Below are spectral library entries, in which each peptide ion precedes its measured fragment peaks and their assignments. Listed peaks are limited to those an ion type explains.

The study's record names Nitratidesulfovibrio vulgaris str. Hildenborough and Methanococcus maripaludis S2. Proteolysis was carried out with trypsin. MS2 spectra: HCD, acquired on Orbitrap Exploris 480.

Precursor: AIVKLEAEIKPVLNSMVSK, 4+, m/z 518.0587
104.053 8 M immonium
129.103 100 y1-H2O
147.113 10 y1
157.134 91 a2
169.134 11 int. PV-CO
185.129 22 b2
197.129 9 int. PV
228.172 14 int. VK
234.146 27 y2
242.188 6 int. KL
325.224 7 int. KPV
333.214 22 y3
438.309 7 int. IKPV
443.214 10 int. LEAE
464.254 12 y4
487.771 18 y9^2+
551.287 22 y5
596.011 10 y16^3+
596.345 15 y16^3+ 13C
629.032 15 y17^3+
646.404 7 b12^2+
646.905 8 b12^2+ 13C
654.419 9 b6
665.328 22 y6
708.401 7 y13^2+
725.454 7 b7
772.926 9 y14^2+
778.413 8 y7
820.955 8 y15-NH3^2+
829.466 32 y15^2+
854.500 8 b8
957.510 8 y9-NH3
967.584 14 b9
974.535 37 y9
Assignment confidence: high

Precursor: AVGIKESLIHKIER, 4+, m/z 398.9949
110.072 21 H immonium
143.118 100 a2
171.114 18 b2
175.120 16 y1
199.182 21 int. LI-CO
227.176 28 int. LI
341.705 21 y5^2+
417.248 15 y3
418.253 22 y10^3+
474.955 59 y12^3+
498.305 17 y8^2+
507.978 16 y13^3+
545.344 29 y4
553.820 11 y9-H2O^2+
562.828 29 y9^2+
618.366 6 y10-NH3^2+
626.876 52 y10^2+
682.403 26 y5
795.487 7 y6
Assignment confidence: high

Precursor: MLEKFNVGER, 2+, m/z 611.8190
104.053 25 M immonium
120.081 8 F immonium
175.120 11 y1
217.138 81 a2
240.135 26 int. EK-H2O
245.133 30 b2
258.146 5 int. EK
361.184 18 y3
374.177 12 b3
425.234 28 y7^2+
460.253 11 y4
480.750 22 y8-H2O^2+
489.755 25 y8^2+
546.298 31 y9^2+
574.297 37 y5
602.808 9 p-H2O^2+
603.308 11 p-NH3^2+
649.338 7 b5
721.366 100 y6
849.462 56 y7
978.505 78 y8
1091.592 15 y9
Assignment confidence: high

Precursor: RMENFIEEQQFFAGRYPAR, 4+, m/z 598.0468
101.071 5 Q immonium
102.055 11 E immonium
104.053 4 M immonium
120.081 47 F immonium
175.120 11 y1
343.208 4 y3
395.722 6 y7^2+
417.192 5 b3
469.257 13 y8^2+
531.237 47 b4
542.791 29 y9^2+
606.820 35 y10^2+
650.311 28 a5
662.338 14 y11-NH3^2+
670.850 34 y11^2+
678.306 83 b5
702.375 5 y6-NH3
726.366 9 y12-H2O^2+
735.371 45 y12^2+
763.398 9 a6
773.408 7 y7-NH3
790.889 19 y13-H2O^2+
791.388 44 b6
799.893 100 y13^2+
856.437 10 y14^2+
Assignment confidence: high